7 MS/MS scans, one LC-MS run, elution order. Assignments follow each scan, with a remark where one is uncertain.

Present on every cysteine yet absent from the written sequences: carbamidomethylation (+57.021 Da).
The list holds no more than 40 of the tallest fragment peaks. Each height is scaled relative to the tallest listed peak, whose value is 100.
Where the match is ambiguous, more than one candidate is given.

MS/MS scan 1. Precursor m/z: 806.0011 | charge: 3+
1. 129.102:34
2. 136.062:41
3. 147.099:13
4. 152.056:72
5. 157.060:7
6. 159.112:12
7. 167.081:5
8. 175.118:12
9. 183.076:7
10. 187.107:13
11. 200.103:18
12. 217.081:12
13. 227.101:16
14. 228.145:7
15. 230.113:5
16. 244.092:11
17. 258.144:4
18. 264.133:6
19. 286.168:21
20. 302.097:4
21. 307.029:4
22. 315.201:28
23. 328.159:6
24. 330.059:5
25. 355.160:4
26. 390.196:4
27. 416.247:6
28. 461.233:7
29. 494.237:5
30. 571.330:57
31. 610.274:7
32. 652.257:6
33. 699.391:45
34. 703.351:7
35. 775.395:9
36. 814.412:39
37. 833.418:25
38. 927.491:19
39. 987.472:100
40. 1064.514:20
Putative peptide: SS(ph)SSGGGSSGDEDGLELDGAPGGGKR (confidence 25%); alternatively S(ph)SSSGGGSSGDEDGLELDGAPGGGKR (confidence 20%); alternatively SSSSGGGS(ph)SGDEDGLELDGAPGGGKR (confidence 15%); alternatively SSSSGGGSS(ph)GDEDGLELDGAPGGGKR (confidence 10%); alternatively none of these (confidence 30%)
Positional isomers that this scan does not fully resolve.
Neutral mass: 2414.981 Da
Marked peaks (top candidate):
1. 129.102:34 (n/a)
2. 136.062:41 (n/a)
3. 147.099:13 (n/a)
4. 152.056:72 (n/a)
5. 157.060:7 (b2-98)
6. 159.112:12 (n/a)
7. 167.081:5 (n/a)
8. 175.118:12 (y1)
9. 183.076:7 (n/a)
10. 187.107:13 (n/a)
11. 200.103:18 (n/a)
12. 217.081:12 (n/a)
13. 227.101:16 (n/a)
14. 228.145:7 (n/a)
15. 230.113:5 (n/a)
16. 244.092:11 (b3-98)
17. 258.144:4 (n/a)
18. 264.133:6 (n/a)
19. 286.168:21 (y6^2+)
20. 302.097:4 (internal GDE)
21. 307.029:4 (n/a)
22. 315.201:28 (n/a)
23. 328.159:6 (n/a)
24. 330.059:5 (n/a)
25. 355.160:4 (n/a)
26. 390.196:4 (n/a)
27. 416.247:6 (n/a)
28. 461.233:7 (n/a)
29. 494.237:5 (n/a)
30. 571.330:57 (y6)
31. 610.274:7 (n/a)
32. 652.257:6 (n/a)
33. 699.391:45 (y8)
34. 703.351:7 (n/a)
35. 775.395:9 (n/a)
36. 814.412:39 (y9)
37. 833.418:25 (n/a)
38. 927.491:19 (y10)
39. 987.472:100 (n/a)
40. 1064.514:20 (n/a)

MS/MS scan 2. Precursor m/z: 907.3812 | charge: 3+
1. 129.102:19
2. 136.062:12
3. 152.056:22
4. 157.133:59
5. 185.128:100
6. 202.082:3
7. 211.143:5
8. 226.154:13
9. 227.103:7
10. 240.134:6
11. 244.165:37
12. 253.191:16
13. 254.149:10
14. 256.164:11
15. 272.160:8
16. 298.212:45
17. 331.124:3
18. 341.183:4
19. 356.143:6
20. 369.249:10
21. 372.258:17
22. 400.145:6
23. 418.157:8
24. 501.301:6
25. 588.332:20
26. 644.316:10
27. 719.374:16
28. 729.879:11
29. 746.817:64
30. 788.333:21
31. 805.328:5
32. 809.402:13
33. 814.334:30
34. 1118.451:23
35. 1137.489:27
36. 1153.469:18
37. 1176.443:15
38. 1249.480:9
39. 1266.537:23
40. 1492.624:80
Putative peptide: LALASSENSSST(ph)PEECEEMSEKPK (confidence 70%); alternatively LALASSENSS(ph)STPEECEEMSEKPK (confidence 5%); alternatively LALASSENS(ph)SSTPEECEEMSEKPK (confidence 5%); alternatively LALASSENSSS(ph)TPEECEEMSEKPK (confidence 5%)
Positional isomers that this scan does not fully resolve.
Protein match: Nucleolar protein 56 (NOP56, O00567)
Neutral mass: 2719.122 Da
Marked peaks (top candidate):
1. 129.102:19 (y1-18)
2. 136.062:12 (n/a)
3. 152.056:22 (n/a)
4. 157.133:59 (a2)
5. 185.128:100 (b2)
6. 202.082:3 (internal NS)
7. 211.143:5 (n/a)
8. 226.154:13 (y2-18)
9. 227.103:7 (internal PE)
10. 240.134:6 (n/a)
11. 244.165:37 (y2)
12. 253.191:16 (n/a)
13. 254.149:10 (internal LAS-18)
14. 256.164:11 (internal ALA)
15. 272.160:8 (internal LAS)
16. 298.212:45 (b3)
17. 331.124:3 (internal SEN)
18. 341.183:4 (n/a)
19. 356.143:6 (internal PEE)
20. 369.249:10 (b4)
21. 372.258:17 (y3)
22. 400.145:6 (n/a)
23. 418.157:8 (internal SSEN)
24. 501.301:6 (y4)
25. 588.332:20 (y5)
26. 644.316:10 (n/a)
27. 719.374:16 (y6)
28. 729.879:11 (n/a)
29. 746.817:64 (y12^2+)
30. 788.333:21 (y13-98^2+)
31. 805.328:5 (n/a)
32. 809.402:13 (n/a)
33. 814.334:30 (n/a)
34. 1118.451:23 (n/a)
35. 1137.489:27 (y9)
36. 1153.469:18 (n/a)
37. 1176.443:15 (y20^2+)
38. 1249.480:9 (n/a)
39. 1266.537:23 (y10)
40. 1492.624:80 (y12)

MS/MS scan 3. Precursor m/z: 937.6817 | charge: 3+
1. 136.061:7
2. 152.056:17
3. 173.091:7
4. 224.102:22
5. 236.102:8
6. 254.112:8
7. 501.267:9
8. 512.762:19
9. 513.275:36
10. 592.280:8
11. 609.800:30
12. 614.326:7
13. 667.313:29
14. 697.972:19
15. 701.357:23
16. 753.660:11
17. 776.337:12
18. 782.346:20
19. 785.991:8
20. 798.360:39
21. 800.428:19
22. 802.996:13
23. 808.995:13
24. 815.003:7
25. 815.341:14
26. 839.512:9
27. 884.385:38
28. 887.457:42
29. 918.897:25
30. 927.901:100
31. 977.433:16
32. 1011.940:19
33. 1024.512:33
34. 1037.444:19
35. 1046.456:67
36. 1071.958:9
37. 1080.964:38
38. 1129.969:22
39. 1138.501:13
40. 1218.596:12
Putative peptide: ATS(ph)PS(ph)SS(ph)VSGDFDDGHHSVSTPGPSR (confidence 40%); alternatively ATS(ph)PSS(ph)S(ph)VSGDFDDGHHSVSTPGPSR (confidence 30%); alternatively ATS(ph)PS(ph)S(ph)SVSGDFDDGHHSVSTPGPSR (confidence 10%); alternatively ATSPS(ph)S(ph)S(ph)VSGDFDDGHHSVSTPGPSR (confidence 5%); alternatively none of these (confidence 15%)
Positional isomers that this scan does not fully resolve.
Protein match: Protein polybromo-1 (PBRM1, Q86U86)
Neutral mass: 2810.023 Da
Marked peaks (top candidate):
1. 136.061:7 (n/a)
2. 152.056:17 (n/a)
3. 173.091:7 (b2)
4. 224.102:22 (n/a)
5. 236.102:8 (n/a)
6. 254.112:8 (n/a)
7. 501.267:9 (n/a)
8. 512.762:19 (y10^2+)
9. 513.275:36 (y5)
10. 592.280:8 (n/a)
11. 609.800:30 (y12^2+)
12. 614.326:7 (y6)
13. 667.313:29 (y13^2+)
14. 697.972:19 (n/a)
15. 701.357:23 (y7)
16. 753.660:11 (n/a)
17. 776.337:12 (n/a)
18. 782.346:20 (n/a)
19. 785.991:8 (n/a)
20. 798.360:39 (y15^2+)
21. 800.428:19 (y8)
22. 802.996:13 (n/a)
23. 808.995:13 (n/a)
24. 815.003:7 (n/a)
25. 815.341:14 (n/a)
26. 839.512:9 (n/a)
27. 884.385:38 (y17^2+)
28. 887.457:42 (y9)
29. 918.897:25 (y18-18^2+)
30. 927.901:100 (y18^2+)
31. 977.433:16 (y19^2+)
32. 1011.940:19 (y20-98^2+)
33. 1024.512:33 (y10)
34. 1037.444:19 (n/a)
35. 1046.456:67 (n/a)
36. 1071.958:9 (n/a)
37. 1080.964:38 (n/a)
38. 1129.969:22 (n/a)
39. 1138.501:13 (n/a)
40. 1218.596:12 (y12)

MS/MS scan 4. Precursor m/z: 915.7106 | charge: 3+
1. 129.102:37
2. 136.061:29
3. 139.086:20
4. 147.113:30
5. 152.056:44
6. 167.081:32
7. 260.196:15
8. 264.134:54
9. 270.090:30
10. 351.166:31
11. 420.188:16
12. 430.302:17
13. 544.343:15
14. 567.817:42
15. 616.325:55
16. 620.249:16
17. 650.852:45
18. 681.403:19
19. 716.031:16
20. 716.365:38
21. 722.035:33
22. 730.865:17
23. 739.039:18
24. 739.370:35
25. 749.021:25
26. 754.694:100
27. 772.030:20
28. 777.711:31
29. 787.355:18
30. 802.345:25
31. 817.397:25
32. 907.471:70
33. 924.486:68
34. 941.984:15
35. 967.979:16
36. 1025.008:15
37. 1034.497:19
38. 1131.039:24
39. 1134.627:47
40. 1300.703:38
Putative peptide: MSS(ph)PPSS(ph)PQKCPS(ph)PINEHNGLIK (confidence 50%); alternatively MS(ph)SPPSS(ph)PQKCPS(ph)PINEHNGLIK (confidence 15%); alternatively MSS(ph)PPS(ph)SPQKCPS(ph)PINEHNGLIK (confidence 10%); alternatively MS(ph)S(ph)PPSSPQKCPS(ph)PINEHNGLIK (confidence 5%); alternatively none of these (confidence 20%)
Positional isomers that this scan does not fully resolve.
Neutral mass: 2744.110 Da
Marked peaks (top candidate):
1. 129.102:37 (y1-18)
2. 136.061:29 (n/a)
3. 139.086:20 (n/a)
4. 147.113:30 (y1)
5. 152.056:44 (n/a)
6. 167.081:32 (n/a)
7. 260.196:15 (y2)
8. 264.134:54 (n/a)
9. 270.090:30 (n/a)
10. 351.166:31 (n/a)
11. 420.188:16 (n/a)
12. 430.302:17 (y4)
13. 544.343:15 (y5)
14. 567.817:42 (y10^2+)
15. 616.325:55 (n/a)
16. 620.249:16 (n/a)
17. 650.852:45 (y12-98^2+)
18. 681.403:19 (y6)
19. 716.031:16 (n/a)
20. 716.365:38 (n/a)
21. 722.035:33 (n/a)
22. 730.865:17 (y13-98^2+)
23. 739.039:18 (n/a)
24. 739.370:35 (n/a)
25. 749.021:25 (n/a)
26. 754.694:100 (n/a)
27. 772.030:20 (n/a)
28. 777.711:31 (n/a)
29. 787.355:18 (y20^3+)
30. 802.345:25 (n/a)
31. 817.397:25 (n/a)
32. 907.471:70 (y8-17)
33. 924.486:68 (y8)
34. 941.984:15 (n/a)
35. 967.979:16 (n/a)
36. 1025.008:15 (n/a)
37. 1034.497:19 (y18-98^2+)
38. 1131.039:24 (n/a)
39. 1134.627:47 (y10)
40. 1300.703:38 (y12-98)

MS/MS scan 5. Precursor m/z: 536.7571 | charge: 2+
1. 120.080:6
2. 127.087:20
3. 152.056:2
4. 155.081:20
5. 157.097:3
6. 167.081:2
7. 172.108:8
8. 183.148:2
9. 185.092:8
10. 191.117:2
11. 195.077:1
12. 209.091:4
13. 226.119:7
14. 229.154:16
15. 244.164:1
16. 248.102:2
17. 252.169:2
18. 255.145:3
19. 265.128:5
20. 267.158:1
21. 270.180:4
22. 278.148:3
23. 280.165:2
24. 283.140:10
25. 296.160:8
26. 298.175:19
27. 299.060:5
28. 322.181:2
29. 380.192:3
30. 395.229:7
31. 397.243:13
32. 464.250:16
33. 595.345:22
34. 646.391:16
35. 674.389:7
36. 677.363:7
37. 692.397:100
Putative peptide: GPQPPTVS(ph)PI (confidence 99%)
Protein match: 28S rRNA (cytosine(4447)-C(5))-methyltransferase (NOP2, P46087)
Neutral mass: 1071.500 Da
Marked peaks:
1. 120.080:6 (n/a)
2. 127.087:20 (a2)
3. 152.056:2 (n/a)
4. 155.081:20 (b2)
5. 157.097:3 (n/a)
6. 167.081:2 (n/a)
7. 172.108:8 (n/a)
8. 183.148:2 (n/a)
9. 185.092:8 (n/a)
10. 191.117:2 (n/a)
11. 195.077:1 (n/a)
12. 209.091:4 (n/a)
13. 226.119:7 (internal PQ)
14. 229.154:16 (y2)
15. 244.164:1 (n/a)
16. 248.102:2 (n/a)
17. 252.169:2 (n/a)
18. 255.145:3 (a3)
19. 265.128:5 (b3-18)
20. 267.158:1 (n/a)
21. 270.180:4 (n/a)
22. 278.148:3 (internal PPT-18)
23. 280.165:2 (n/a)
24. 283.140:10 (b3)
25. 296.160:8 (internal PPT)
26. 298.175:19 (y3-98)
27. 299.060:5 (n/a)
28. 322.181:2 (n/a)
29. 380.192:3 (b4)
30. 395.229:7 (internal PPTV)
31. 397.243:13 (y4-98)
32. 464.250:16 (n/a)
33. 595.345:22 (y6-98)
34. 646.391:16 (n/a)
35. 674.389:7 (n/a)
36. 677.363:7 (b7)
37. 692.397:100 (y7-98)

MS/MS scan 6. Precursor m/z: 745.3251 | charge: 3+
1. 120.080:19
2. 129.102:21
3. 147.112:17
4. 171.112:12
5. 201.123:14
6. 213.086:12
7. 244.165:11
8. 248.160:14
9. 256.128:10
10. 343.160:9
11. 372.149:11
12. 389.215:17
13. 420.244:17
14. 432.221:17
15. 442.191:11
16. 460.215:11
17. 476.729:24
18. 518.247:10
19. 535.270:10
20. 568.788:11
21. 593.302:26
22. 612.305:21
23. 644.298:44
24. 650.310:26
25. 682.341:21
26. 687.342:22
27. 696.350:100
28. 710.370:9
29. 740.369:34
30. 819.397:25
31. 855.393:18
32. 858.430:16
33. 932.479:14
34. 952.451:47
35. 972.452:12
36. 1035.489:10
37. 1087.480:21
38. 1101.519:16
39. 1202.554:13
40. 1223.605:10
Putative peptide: IGGDAATTVNNST(ph)PDFGFGGQK (confidence 85%); alternatively none of these (confidence 15%)
Protein match: Far upstream element-binding protein 2 (KHSRP, Q92945)
Neutral mass: 2232.953 Da
Marked peaks:
1. 120.080:19 (imm(F))
2. 129.102:21 (y1-18)
3. 147.112:17 (y1)
4. 171.112:12 (b2)
5. 201.123:14 (n/a)
6. 213.086:12 (n/a)
7. 244.165:11 (n/a)
8. 248.160:14 (n/a)
9. 256.128:10 (n/a)
10. 343.160:9 (b4)
11. 372.149:11 (n/a)
12. 389.215:17 (y4)
13. 420.244:17 (n/a)
14. 432.221:17 (n/a)
15. 442.191:11 (n/a)
16. 460.215:11 (n/a)
17. 476.729:24 (y9^2+)
18. 518.247:10 (y10-98^2+)
19. 535.270:10 (n/a)
20. 568.788:11 (n/a)
21. 593.302:26 (y6)
22. 612.305:21 (n/a)
23. 644.298:44 (n/a)
24. 650.310:26 (n/a)
25. 682.341:21 (n/a)
26. 687.342:22 (n/a)
27. 696.350:100 (n/a)
28. 710.370:9 (n/a)
29. 740.369:34 (y7)
30. 819.397:25 (n/a)
31. 855.393:18 (y8)
32. 858.430:16 (n/a)
33. 932.479:14 (n/a)
34. 952.451:47 (y9)
35. 972.452:12 (n/a)
36. 1035.489:10 (y10-98)
37. 1087.480:21 (n/a)
38. 1101.519:16 (b12)
39. 1202.554:13 (n/a)
40. 1223.605:10 (n/a)

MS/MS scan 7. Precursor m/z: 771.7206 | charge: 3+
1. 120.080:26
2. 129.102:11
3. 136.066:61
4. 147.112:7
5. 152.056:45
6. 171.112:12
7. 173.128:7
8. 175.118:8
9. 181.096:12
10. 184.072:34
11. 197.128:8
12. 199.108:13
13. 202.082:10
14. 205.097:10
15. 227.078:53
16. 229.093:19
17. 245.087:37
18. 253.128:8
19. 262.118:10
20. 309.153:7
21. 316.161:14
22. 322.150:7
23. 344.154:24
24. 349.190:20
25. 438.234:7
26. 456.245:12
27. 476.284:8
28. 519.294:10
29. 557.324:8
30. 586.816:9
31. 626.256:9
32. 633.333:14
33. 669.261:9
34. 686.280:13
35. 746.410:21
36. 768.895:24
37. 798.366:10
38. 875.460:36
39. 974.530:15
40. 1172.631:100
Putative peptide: (carb)-SNVNNNPGSITPTVELNGLAMK (confidence 85%); alternatively none of these (confidence 15%)
Protein match: Double-stranded RNA-binding protein Staufen homolog 2 (STAU2, Q9NUL3)
Neutral mass: 2312.140 Da
Marked peaks:
1. 120.080:26 (n/a)
2. 129.102:11 (y1-18)
3. 136.066:61 (n/a)
4. 147.112:7 (y1)
5. 152.056:45 (n/a)
6. 171.112:12 (internal GL)
7. 173.128:7 (n/a)
8. 175.118:8 (n/a)
9. 181.096:12 (internal TP-18)
10. 184.072:34 (n/a)
11. 197.128:8 (n/a)
12. 199.108:13 (internal TP)
13. 202.082:10 (n/a)
14. 205.097:10 (n/a)
15. 227.078:53 (b2-18)
16. 229.093:19 (internal NN)
17. 245.087:37 (b2)
18. 253.128:8 (n/a)
19. 262.118:10 (n/a)
20. 309.153:7 (n/a)
21. 316.161:14 (a3)
22. 322.150:7 (n/a)
23. 344.154:24 (b3)
24. 349.190:20 (y3)
25. 438.234:7 (y8^2+)
26. 456.245:12 (internal VELN)
27. 476.284:8 (n/a)
28. 519.294:10 (y5)
29. 557.324:8 (n/a)
30. 586.816:9 (y11^2+)
31. 626.256:9 (n/a)
32. 633.333:14 (y6)
33. 669.261:9 (b6-17)
34. 686.280:13 (b6)
35. 746.410:21 (y7)
36. 768.895:24 (n/a)
37. 798.366:10 (n/a)
38. 875.460:36 (y8)
39. 974.530:15 (y9)
40. 1172.631:100 (y11)

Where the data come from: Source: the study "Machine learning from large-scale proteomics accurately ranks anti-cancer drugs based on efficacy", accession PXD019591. Taxonomy: Homo sapiens. Recorded for this sample: material: cancer cell line. Proteins were proteolysed with trypsin. What were the spectra measured on? Q Exactive Plus.